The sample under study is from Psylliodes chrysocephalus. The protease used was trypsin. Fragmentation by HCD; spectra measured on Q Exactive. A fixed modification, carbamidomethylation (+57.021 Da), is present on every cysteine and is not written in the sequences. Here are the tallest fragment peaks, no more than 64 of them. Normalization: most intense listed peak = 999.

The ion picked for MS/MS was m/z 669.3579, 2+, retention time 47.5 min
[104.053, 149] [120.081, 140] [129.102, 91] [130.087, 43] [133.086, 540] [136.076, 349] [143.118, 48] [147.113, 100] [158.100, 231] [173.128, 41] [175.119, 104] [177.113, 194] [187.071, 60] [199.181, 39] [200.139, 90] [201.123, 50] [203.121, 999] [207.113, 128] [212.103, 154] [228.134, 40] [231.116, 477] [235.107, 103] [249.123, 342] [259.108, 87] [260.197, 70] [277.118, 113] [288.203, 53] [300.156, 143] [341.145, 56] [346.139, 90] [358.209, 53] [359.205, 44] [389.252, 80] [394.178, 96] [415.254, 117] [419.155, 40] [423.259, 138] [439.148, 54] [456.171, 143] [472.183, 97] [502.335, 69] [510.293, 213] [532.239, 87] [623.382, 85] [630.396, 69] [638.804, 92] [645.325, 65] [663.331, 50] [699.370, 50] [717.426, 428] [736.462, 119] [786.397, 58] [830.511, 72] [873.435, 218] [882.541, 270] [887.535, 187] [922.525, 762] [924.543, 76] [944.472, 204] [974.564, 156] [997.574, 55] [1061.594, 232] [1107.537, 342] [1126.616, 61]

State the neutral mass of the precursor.
Neutral mass: 1336.701 Da; formula: (m/z − 1.00728) × 2.

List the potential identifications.
EFSSGISQLTLR
ID confidence: 0.99

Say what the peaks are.
717.426: y6, 249.123: a2, 1061.594: y10, 887.535: y8, 974.564: y9, 120.081: F immonium, 277.118: b2, 175.119: y1, 346.139: b3-H2O, 259.108: b2-H2O, 389.252: y3, 830.511: y7, 630.396: y5, 502.335: y4, 288.203: y2
Probably mixed in: MVYASSFEYLK/2 at m/z 669.33, with 147.113: y1, 231.116: b2, 260.197: y2, 394.178: b3, 423.259: y3, 699.370: y5, 873.435: y7, 944.472: y8, 1107.537: y9